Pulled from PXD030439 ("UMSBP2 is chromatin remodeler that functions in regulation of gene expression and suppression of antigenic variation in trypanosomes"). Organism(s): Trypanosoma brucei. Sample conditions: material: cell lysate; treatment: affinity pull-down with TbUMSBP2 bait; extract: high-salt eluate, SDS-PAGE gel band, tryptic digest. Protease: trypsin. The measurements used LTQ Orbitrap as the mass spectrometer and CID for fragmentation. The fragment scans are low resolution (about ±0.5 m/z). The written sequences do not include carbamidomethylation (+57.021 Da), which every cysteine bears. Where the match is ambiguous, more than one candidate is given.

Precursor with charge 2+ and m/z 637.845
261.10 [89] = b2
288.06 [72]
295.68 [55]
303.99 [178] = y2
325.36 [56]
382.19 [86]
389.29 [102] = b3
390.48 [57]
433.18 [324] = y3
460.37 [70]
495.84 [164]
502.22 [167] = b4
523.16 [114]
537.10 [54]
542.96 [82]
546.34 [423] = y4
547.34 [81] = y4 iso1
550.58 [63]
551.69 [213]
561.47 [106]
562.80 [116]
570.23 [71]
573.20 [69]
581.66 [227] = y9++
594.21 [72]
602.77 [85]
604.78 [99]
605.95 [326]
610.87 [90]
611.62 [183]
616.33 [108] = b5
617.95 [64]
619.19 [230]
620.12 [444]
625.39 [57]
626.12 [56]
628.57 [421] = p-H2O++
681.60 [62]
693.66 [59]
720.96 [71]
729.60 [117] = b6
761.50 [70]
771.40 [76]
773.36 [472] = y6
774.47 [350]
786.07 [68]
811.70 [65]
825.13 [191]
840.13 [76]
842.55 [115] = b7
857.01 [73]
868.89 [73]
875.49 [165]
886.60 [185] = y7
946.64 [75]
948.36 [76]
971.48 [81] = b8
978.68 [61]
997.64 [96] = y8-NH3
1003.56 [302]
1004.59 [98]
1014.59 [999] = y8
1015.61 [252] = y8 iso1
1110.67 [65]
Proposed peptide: LM(ox)QINIIEER
How sure: 0.99
Runners-up: nothing close
Modified residues: oxidation on M2
Elemental formula: C54H95N15O18S
Share of listed intensity explained: 46%
Cleavages seen: 8 of 9
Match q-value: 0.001
Protein: C2 domain-containing protein (Tb07.28B13.500, Q57WH0)
Order not shown by the fragments: E9-R10